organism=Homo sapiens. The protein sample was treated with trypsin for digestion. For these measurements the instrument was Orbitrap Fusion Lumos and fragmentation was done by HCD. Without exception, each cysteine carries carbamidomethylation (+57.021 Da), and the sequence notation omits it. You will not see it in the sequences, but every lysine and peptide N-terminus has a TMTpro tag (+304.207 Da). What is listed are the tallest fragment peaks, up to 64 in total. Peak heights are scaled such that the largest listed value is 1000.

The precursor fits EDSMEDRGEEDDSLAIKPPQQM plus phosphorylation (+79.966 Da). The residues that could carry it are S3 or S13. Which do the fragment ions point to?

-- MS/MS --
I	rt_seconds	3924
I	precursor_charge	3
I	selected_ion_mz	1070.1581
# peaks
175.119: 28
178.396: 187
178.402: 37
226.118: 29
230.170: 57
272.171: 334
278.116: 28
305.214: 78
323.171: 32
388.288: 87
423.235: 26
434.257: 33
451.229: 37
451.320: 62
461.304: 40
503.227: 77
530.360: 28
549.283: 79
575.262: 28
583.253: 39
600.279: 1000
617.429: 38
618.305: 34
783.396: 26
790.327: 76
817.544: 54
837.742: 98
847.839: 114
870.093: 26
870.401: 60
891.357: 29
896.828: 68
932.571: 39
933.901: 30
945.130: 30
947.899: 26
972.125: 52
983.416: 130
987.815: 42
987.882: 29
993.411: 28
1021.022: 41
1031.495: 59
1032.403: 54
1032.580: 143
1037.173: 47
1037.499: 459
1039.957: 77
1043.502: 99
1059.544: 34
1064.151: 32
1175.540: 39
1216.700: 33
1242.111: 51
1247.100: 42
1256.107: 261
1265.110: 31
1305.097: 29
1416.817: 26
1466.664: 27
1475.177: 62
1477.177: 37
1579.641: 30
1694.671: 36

Modified at S3: EDS(+79.97)MEDRGEEDDSLAIKPPQQM. When tested against b12++ at 896.828, y16++ at 1059.544 and y19++ at 1247.100, the placement at S3 holds and the placement at S13 does not.

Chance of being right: 0.99
Assignments: internal-PQ at 226.118; y2+ at 278.116; tag ion at 305.214; internal-PPQ at 323.171; b1+ at 434.257; internal-PPQQ at 451.229; y4+ at 503.227; internal-KP at 530.360; b2+ at 549.283; b7-H3PO4++ at 575.262; y5-NH3+ at 583.253; y5+ at 600.279; internal-AIK at 617.429; b3-H3PO4+ at 618.305; b11-H3PO4++ at 790.327; b12-H3PO4++ at 847.839; b13-H3PO4++ at 891.357; b12++ at 896.828; b14-H3PO4++ at 947.899; b15-H3PO4++ at 983.416; b14-H2O++ at 987.882; b6-H3PO4+ at 993.411; b15++ at 1032.403; y6+ at 1032.580; precursor-H3PO4+++ at 1037.499; b16-H3PO4++ at 1039.957; y16++ at 1059.544; precursor-H2O+++ at 1064.151; y8+ at 1216.700; y19++ at 1247.100; b17-H3PO4++ at 1256.107; b17++ at 1305.097; y10+ at 1416.817; b11-H3PO4+ at 1579.641; b12-H3PO4+ at 1694.671